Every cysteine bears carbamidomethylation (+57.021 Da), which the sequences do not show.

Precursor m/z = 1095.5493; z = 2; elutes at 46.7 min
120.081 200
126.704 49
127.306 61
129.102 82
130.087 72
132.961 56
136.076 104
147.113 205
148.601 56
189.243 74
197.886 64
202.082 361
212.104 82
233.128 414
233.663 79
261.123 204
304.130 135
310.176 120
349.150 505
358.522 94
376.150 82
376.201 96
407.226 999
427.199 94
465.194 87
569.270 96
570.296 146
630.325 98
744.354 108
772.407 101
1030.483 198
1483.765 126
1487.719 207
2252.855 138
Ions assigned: y1 (147.113), y2 (310.176), y3 (407.226), y4 (570.296), y6 (744.354), y9 (1030.483), b2 (202.082), b3 (349.150), y1-H2O (129.102), y1-NH3 (130.087), int YP-CO (233.128), int YP (261.123), imm(F) (120.081), imm(Y) (136.076)
Best hit: SNFIAAVSVQAAGTQSSYPYK selected as M+1
Conf.: fairly confident
Explained intensity: 66%
Protein: Ribokinase (RBKS, Q9H477)
Residues: 294-314
Species: Homo sapiens
Observed mass: 2189.084 Da (M+1 peak)
Order taken from the database: S1-N2, I4-A12, G13-Q15

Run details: The biological material was derived from Homo sapiens. Proteolysis: trypsin. Fragmentation = HCD.